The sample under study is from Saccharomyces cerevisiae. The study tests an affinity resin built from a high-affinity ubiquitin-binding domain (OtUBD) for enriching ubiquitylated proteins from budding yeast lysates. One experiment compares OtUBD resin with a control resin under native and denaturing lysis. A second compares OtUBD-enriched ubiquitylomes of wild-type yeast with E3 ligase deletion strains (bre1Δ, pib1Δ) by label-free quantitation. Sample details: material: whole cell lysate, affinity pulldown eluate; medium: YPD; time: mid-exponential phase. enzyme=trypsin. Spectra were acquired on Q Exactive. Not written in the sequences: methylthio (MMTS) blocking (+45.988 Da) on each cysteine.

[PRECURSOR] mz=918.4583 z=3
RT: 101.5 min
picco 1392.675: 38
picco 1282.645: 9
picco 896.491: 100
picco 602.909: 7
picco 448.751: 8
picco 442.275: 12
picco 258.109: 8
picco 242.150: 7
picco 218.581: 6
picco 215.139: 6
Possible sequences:
1. AKEDDLQLADTASIEEQPQTQGPIR 60%
Marked peaks: y8 896.491, y4 442.275, y11 1282.645, EQ internal 258.109, y8^2 448.751, LQ internal 242.150